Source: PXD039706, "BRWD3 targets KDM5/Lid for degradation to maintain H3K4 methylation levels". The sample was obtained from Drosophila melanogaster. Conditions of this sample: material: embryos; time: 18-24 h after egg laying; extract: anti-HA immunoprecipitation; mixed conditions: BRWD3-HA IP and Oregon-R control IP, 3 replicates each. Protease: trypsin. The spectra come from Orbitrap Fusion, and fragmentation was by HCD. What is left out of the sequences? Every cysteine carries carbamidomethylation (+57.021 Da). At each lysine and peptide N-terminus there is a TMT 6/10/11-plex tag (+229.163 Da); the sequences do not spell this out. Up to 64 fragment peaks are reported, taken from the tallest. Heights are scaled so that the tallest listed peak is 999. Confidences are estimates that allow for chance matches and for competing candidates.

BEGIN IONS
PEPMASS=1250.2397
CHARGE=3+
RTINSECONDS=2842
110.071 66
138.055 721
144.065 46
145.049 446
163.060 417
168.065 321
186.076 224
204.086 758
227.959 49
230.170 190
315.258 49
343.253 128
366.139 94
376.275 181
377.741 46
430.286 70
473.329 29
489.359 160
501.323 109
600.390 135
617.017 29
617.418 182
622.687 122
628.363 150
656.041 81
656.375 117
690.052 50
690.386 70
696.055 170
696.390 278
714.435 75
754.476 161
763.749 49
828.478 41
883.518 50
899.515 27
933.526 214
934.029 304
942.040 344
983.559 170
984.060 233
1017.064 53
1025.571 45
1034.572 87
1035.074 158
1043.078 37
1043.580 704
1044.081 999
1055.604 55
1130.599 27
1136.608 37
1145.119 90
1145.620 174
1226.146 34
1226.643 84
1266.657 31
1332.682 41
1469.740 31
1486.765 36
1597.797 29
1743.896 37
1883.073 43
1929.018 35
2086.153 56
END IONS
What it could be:
1. ISAVNN[Glycan:HexNAc2Hex9]ATEHQLK isolated at M+1	fairly high, 90%
Molecular formula: C146[13C]8H257N23[15N]2O80; Intensity explained: 71%; Cleavages seen: 12 of 12; Stretches of unproven order: none
Fragment annotation: 376.275 -> y1, 489.359 -> y2, 617.418 -> y3, 754.476 -> y4, 377.741 -> y4++, 883.518 -> y5, 1055.604 -> y7, 343.253 -> b1, 430.286 -> b2, 501.323 -> b3, 600.390 -> b4, 714.435 -> b5, 828.478 -> b6, 899.515 -> b7, 1266.657 -> b10, 315.258 -> a1, 473.329 -> a3, 138.055 -> HexNAc fragment, 144.065 -> HexNAc fragment, 168.065 -> HexNAc-2H2O, 186.076 -> HexNAc-H2O, 204.086 -> HexNAc, 366.139 -> HexHexNAc, 628.363 -> Y0+++, 696.055 -> Y1+++, 763.749 -> Y2+++, 942.040 -> Y0++, 1043.580 -> Y1++, 1145.119 -> Y2++, 1226.146 -> Y3++, 1883.073 -> Y0, 2086.153 -> Y1, 110.071 -> imm. H, 230.170 -> tag ion, 696.390 -> Y1+++ M+1, 1044.081 -> Y1++ M+1, 1145.620 -> Y2++ M+1, 1226.643 -> Y3++ M+1